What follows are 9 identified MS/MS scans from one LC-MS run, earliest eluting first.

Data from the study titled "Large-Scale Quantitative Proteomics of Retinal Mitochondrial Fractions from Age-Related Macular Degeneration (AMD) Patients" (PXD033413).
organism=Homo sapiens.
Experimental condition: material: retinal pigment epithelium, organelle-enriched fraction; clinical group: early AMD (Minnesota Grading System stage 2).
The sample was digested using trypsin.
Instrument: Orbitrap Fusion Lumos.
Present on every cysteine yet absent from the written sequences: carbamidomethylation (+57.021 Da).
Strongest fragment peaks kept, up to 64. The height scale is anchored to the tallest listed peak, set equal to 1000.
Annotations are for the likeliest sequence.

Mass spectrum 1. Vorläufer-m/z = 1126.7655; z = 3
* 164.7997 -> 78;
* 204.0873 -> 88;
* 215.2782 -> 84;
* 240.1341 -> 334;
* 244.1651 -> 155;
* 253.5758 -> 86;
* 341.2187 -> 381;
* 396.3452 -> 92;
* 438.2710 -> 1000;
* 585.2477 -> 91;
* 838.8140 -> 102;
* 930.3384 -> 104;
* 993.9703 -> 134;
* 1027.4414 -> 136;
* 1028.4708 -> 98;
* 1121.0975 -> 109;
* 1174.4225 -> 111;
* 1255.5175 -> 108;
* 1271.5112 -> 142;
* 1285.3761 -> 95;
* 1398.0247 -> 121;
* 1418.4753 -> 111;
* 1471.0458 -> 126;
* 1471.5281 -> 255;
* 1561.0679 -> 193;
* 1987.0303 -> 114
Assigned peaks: 244.1651 [y2 +PK]; 341.2187 [y3 +P]; 438.2710 [y4 +P]; 1027.4414 [y9]; 1271.5112 [y11 +ED]; 1561.0679 [y27^2+]; 585.2477 [b5]; 1471.0458 [b25^2+]; 240.1341 [b2-H2O]; 1121.0975 [precursor-NH3^3+]
Top hit: KEPDDSRDEDEDEDESSEEDSEDEEPPPK (confidence 0.90)

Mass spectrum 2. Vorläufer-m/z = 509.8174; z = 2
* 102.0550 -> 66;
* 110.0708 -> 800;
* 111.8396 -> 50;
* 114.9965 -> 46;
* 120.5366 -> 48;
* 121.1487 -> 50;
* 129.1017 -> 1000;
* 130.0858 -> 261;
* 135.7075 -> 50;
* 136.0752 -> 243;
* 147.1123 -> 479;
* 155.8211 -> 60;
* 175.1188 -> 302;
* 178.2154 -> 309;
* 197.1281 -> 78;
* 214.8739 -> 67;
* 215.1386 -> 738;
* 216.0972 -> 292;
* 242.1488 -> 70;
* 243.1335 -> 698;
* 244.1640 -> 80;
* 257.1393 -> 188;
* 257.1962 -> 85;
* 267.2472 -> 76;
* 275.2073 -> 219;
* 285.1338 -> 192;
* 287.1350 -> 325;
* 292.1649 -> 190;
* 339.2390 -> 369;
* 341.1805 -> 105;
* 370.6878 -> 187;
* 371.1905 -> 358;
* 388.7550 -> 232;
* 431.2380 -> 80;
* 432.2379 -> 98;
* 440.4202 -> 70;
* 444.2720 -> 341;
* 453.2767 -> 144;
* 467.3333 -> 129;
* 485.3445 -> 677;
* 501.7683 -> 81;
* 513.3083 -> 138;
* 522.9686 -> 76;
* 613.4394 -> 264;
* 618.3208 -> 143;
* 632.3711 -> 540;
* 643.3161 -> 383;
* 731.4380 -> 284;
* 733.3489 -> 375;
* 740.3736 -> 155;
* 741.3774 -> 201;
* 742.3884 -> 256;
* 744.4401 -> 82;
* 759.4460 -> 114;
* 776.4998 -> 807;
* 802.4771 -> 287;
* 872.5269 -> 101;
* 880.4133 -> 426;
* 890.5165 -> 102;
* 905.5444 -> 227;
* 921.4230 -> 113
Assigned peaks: 147.1123 [y1 +K]; 275.2073 [y2 +K]; 485.3445 [y4 +PI]; 613.4394 [y5 +K]; 776.4998 [y6 +Y]; 388.7550 [y6^2+]; 905.5444 [y7 +E]; 453.2767 [y7^2+]; 243.1335 [b2 +LE]; 872.5269 [b7]; 129.1017 [y1-H2O]; 130.0858 [y1-NH3]; 257.1962 [y2-H2O]; 467.3333 [y4-H2O]; 444.2720 [y7-H2O^2+]; 215.1386 [a2]; 339.2390 [internal KPI]; 102.0550 [imm. E]; 136.0752 [imm. Y]
Top hit: LEYKPIKK (confidence 0.99)

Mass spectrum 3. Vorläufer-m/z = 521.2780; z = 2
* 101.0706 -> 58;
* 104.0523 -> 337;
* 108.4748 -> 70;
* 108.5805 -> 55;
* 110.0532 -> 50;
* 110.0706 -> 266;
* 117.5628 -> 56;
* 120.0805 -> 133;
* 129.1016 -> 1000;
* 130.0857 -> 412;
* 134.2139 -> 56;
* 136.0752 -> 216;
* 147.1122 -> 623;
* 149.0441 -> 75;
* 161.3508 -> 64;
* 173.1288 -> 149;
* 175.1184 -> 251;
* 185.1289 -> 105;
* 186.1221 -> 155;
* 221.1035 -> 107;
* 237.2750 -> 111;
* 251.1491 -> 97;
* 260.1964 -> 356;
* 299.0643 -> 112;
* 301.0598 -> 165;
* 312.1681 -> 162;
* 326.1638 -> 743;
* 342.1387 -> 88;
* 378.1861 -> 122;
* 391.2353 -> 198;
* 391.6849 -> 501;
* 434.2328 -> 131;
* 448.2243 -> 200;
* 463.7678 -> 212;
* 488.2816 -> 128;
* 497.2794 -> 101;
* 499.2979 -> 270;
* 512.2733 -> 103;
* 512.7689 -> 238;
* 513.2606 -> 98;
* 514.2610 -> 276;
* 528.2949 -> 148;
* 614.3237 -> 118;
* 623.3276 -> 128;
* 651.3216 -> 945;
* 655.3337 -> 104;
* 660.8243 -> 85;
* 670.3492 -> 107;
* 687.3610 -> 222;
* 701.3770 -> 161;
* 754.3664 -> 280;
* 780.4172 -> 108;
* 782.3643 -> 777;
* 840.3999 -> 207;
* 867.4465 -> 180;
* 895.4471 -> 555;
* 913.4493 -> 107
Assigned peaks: 147.1122 [y1 +K]; 260.1964 [y2 +L]; 391.2353 [y3 +M]; 528.2949 [y4 +H]; 463.7678 [y7^2+ +RLE]; 514.2610 [b4]; 651.3216 [b5 +H]; 326.1638 [b5^2+]; 782.3643 [b6 +M]; 391.6849 [b6^2+]; 895.4471 [b7 +L]; 448.2243 [b7^2+]; 129.1016 [y1-H2O]; 130.0857 [y1-NH3]; 623.3276 [a5]; 754.3664 [a6]; 867.4465 [a7]; 512.2733 [precursor-H2O^2+]; 512.7689 [precursor-NH3^2+]; 104.0523 [imm. M]; 110.0706 [imm. H]
Top hit: DRLEHMLK (confidence 0.98)

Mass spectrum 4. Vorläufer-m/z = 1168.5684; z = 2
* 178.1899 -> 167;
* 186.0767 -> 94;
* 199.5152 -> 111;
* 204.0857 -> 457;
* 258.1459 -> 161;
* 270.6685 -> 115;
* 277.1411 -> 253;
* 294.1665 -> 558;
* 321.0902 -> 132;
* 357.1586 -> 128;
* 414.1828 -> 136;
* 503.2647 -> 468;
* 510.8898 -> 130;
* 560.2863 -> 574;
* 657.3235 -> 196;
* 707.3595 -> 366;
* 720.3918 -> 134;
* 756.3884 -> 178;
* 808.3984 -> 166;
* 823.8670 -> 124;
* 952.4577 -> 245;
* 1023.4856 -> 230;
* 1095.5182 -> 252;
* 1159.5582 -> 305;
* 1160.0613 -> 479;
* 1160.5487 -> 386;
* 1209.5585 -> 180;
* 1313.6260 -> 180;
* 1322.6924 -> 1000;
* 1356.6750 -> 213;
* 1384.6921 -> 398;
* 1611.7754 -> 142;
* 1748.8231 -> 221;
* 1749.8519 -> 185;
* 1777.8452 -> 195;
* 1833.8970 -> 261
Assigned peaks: 503.2647 [y4]; 560.2863 [y5 +G]; 707.3595 [y6 +F]; 808.3984 [y7 +T]; 952.4577 [y9 +GS]; 1023.4856 [y10 +A]; 1209.5585 [y11 +W]; 294.1665 [b2 +HR]; 657.3235 [b5 +PHE]; 756.3884 [b6 +V]; 1313.6260 [b11]; 1384.6921 [b12 +A]; 1833.8970 [b17]; 1095.5182 [b20^2+ +PMQ]; 258.1459 [y2-NH3]; 277.1411 [b2-NH3]; 1611.7754 [b15-H2O]; 1159.5582 [precursor-H2O^2+]; 1160.0613 [precursor-NH3^2+]; 357.1586 [internal PMQ]; 414.1828 [internal GPMQ]
Top hit: HRPHEVGSVQWAGSTFGPMQK (confidence 0.99)

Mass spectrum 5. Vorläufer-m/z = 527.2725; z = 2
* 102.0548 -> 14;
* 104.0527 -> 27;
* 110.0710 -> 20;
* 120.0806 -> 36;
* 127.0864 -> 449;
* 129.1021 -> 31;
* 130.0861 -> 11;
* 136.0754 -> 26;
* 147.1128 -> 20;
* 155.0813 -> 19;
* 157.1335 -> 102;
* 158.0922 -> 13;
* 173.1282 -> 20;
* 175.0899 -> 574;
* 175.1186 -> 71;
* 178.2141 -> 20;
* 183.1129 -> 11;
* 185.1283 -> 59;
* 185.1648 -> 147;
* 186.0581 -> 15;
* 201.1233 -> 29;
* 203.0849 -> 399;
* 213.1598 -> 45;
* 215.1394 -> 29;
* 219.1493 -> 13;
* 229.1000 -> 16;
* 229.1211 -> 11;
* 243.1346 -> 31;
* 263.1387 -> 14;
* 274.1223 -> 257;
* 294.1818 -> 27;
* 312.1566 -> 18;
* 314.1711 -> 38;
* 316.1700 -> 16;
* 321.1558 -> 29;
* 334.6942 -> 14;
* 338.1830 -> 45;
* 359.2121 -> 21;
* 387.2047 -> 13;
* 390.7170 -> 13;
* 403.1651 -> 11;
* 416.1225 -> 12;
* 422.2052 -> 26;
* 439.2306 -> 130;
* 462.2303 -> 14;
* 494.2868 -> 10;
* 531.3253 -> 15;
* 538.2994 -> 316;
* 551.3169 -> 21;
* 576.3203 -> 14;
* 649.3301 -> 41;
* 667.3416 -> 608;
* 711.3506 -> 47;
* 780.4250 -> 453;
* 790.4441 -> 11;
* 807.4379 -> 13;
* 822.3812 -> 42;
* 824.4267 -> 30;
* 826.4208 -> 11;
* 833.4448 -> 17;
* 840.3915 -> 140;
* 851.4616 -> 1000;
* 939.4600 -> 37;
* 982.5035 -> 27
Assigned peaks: 147.1128 [y1 +K]; 294.1818 [y2 +F]; 551.3169 [y5 +GSL]; 711.3506 [y6 +C]; 840.3915 [y7 +E]; 939.4600 [y8 +V]; 213.1598 [b2 +LV]; 129.1021 [y1-H2O]; 130.0861 [y1-NH3]; 822.3812 [y7-H2O]; 185.1648 [a2]; 102.0548 [imm. E]; 120.0806 [imm. F]
Top hit: LVECGSLFK as its M+1 isotope (confidence 0.85); or TREEMIFK (confidence 0.10)
Different peptides fit this precursor.

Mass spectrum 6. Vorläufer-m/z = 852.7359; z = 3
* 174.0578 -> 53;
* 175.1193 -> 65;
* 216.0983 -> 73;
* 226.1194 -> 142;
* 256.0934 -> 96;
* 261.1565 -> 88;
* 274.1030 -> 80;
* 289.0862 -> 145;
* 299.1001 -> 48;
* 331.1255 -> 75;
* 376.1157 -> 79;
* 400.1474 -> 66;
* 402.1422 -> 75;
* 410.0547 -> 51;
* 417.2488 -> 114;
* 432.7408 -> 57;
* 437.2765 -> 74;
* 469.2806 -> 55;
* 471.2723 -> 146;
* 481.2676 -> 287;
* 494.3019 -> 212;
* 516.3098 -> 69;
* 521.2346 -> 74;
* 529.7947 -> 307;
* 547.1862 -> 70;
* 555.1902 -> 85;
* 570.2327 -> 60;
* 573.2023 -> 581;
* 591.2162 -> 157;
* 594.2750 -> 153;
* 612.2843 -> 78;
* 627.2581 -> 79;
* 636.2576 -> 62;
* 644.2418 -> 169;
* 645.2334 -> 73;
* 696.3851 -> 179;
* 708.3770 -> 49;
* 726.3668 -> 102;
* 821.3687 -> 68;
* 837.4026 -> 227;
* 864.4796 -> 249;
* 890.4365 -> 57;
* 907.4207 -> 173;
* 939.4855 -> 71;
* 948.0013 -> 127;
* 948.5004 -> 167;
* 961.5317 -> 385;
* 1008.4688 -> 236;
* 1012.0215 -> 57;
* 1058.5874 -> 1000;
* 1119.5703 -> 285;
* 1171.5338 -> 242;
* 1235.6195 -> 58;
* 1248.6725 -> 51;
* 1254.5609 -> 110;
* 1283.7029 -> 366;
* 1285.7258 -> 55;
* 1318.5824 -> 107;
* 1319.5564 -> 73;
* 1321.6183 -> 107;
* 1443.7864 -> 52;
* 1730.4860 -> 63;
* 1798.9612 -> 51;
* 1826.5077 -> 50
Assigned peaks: 175.1193 [y1 +R]; 471.2723 [y4 +PQA]; 696.3851 [y6 +PQ]; 864.4796 [y8 +PA]; 432.7408 [y8^2+]; 961.5317 [y9 +P]; 481.2676 [y9^2+]; 1058.5874 [y10 +P]; 529.7947 [y10^2+]; 1283.7029 [y12 +PQ]; 948.0013 [y18^2+]; 174.0578 [b1 +[Acetyl]-M]; 289.0862 [b2 +D]; 376.1157 [b3 +S]; 591.2162 [b5 +NT]; 939.4855 [y18-NH3^2+]; 573.2023 [b5-H2O]; 644.2418 [b6-H2O]; 645.2334 [b6-NH3]; 1008.4688 [b10-H2O]; 216.0983 [internal NT]; 226.1194 [internal PQ]; 612.2843 [internal PLGPSC]; 948.5004 [y18^2+ 13C]
Top hit: [Acetyl]-MDSNTAPLGPSCPQPPPAPQPQAR (confidence 0.99)

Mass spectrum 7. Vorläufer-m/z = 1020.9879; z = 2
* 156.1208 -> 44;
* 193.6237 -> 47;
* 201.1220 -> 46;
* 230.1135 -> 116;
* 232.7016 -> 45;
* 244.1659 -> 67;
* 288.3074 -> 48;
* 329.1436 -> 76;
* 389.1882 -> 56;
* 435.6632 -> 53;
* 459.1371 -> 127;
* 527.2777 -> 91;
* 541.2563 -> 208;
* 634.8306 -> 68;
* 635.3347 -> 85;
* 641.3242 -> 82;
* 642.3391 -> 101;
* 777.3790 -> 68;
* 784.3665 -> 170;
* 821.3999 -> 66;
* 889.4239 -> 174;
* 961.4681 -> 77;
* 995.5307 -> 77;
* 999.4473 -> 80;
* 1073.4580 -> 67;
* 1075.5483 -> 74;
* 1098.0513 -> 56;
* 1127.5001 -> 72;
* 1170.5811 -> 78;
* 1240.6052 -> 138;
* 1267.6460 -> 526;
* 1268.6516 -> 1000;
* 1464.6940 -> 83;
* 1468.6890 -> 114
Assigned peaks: 244.1659 [y2 +PK]; 527.2777 [y5 +PEG]; 784.3665 [y7 +PC]; 999.4473 [y9 +TN]; 1127.5001 [y10 +Q]; 1240.6052 [y11 +I]; 1468.6890 [y13 +DI]; 329.1436 [b3 +QEA]; 230.1135 [a2]
Top hit: QEAMIDIIQTNPCPEGPK (confidence 0.90)

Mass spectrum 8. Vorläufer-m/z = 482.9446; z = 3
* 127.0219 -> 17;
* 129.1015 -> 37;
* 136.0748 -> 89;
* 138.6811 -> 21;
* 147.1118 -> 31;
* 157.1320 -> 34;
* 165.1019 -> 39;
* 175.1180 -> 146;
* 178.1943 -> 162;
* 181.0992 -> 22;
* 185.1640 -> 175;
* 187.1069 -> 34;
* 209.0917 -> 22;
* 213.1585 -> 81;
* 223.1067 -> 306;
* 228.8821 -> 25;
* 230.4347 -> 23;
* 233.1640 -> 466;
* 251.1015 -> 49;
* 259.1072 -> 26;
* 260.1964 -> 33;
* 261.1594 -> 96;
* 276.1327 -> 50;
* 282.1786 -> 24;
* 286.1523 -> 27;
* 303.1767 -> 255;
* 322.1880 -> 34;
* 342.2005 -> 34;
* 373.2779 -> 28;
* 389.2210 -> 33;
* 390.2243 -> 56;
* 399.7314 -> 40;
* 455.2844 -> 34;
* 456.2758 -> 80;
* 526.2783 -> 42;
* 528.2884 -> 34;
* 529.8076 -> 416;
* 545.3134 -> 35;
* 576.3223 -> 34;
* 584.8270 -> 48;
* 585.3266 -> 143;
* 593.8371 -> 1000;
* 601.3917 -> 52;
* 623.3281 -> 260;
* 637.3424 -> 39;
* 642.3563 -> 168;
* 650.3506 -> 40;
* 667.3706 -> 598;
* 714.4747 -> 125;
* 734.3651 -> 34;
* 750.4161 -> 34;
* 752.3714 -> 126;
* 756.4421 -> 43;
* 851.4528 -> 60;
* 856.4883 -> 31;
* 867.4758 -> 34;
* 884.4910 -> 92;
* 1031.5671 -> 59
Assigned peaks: 175.1180 [y1 +R]; 303.1767 [y2 +Q]; 642.3563 [y5 +PLE]; 399.7314 [y6^2+ +R]; 456.2758 [y7^2+ +L]; 529.8076 [y8^2+ +F]; 593.8371 [y9^2+ +Q]; 667.3706 [y10^2+ +F]; 261.1594 [b2 +LF]; 389.2210 [b3 +Q]; 286.1523 [y2-NH3]; 584.8270 [y9-H2O^2+]; 585.3266 [y9-NH3^2+]; 233.1640 [a2]; 276.1327 [internal FQ]
Top hit: LFQFLRPLEQR (confidence 0.99)

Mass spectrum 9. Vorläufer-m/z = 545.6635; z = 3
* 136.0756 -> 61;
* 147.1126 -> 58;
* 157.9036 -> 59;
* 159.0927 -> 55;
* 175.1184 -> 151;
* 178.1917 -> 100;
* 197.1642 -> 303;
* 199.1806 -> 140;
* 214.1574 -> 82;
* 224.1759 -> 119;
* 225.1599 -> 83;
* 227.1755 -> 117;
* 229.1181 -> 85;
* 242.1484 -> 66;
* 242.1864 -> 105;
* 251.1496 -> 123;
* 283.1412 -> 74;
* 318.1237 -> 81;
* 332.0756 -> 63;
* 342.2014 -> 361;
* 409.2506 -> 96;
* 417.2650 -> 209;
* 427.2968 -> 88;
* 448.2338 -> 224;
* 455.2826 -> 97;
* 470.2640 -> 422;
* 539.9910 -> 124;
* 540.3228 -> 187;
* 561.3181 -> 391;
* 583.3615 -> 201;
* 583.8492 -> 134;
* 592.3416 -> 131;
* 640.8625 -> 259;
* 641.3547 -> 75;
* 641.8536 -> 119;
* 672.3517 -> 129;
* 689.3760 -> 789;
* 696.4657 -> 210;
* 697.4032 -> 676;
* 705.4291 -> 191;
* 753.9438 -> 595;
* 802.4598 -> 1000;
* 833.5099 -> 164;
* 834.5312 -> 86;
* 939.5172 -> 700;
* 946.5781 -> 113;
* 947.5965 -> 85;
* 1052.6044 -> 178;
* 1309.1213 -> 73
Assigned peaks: 175.1184 [y1 +R]; 448.2338 [y3 +IC]; 561.3181 [y4 +L]; 689.3760 [y5 +Q]; 802.4598 [y6 +L]; 939.5172 [y7 +H]; 470.2640 [y7^2+]; 1052.6044 [y8 +L]; 640.8625 [y10^2+ +DL]; 697.4032 [y11^2+ +L]; 753.9438 [y12^2+ +L]; 242.1864 [b2 +KL]; 696.4657 [b6]; 417.2650 [b7^2+ +H]; 318.1237 [y2-NH3]; 672.3517 [y5-NH3]; 224.1759 [b2-H2O]; 225.1599 [b2-NH3]; 539.9910 [precursor-NH3^3+]; 199.1806 [internal LL-CO]; 227.1755 [internal LL]; 229.1181 [internal LD]; 242.1484 [internal LQ]; 251.1496 [internal LH]; 342.2014 [internal LLD]; 540.3228 [precursor-NH3^3+ 13C]
Top hit: KLLDLLHLQLICR (confidence 0.99)